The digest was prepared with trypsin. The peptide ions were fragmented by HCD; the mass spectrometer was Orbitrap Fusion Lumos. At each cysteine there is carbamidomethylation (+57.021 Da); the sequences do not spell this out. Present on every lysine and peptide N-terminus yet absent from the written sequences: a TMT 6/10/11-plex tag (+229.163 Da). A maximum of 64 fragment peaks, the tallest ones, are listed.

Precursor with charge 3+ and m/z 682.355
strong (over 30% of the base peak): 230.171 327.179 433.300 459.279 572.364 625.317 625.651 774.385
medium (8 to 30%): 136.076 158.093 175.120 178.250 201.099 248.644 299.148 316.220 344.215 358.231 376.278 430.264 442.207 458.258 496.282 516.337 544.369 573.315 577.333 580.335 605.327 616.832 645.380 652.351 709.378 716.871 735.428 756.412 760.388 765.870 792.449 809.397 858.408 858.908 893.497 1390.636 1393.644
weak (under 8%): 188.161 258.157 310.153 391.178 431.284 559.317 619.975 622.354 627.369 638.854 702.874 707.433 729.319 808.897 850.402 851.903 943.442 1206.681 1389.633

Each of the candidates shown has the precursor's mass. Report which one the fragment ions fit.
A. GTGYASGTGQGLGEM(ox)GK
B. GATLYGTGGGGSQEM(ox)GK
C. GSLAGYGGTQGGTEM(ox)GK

GATLYGTGGGGSQEM(ox)GK, labeled B.

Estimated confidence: almost certain
Assignments: 376.278 y1+, 433.300 y2+, 580.335 y3+, 709.378 y4+, 358.231 b2+, 459.279 b3+, 572.364 b4+, 735.428 b5+, 792.449 b6+, 893.497 b7+, 516.337 y3-CH4SO+, 645.380 y4-CH4SO+, 431.284 a3+, 544.369 a4+, 707.433 a5+, 136.076 immonium Y, 230.171 tag ion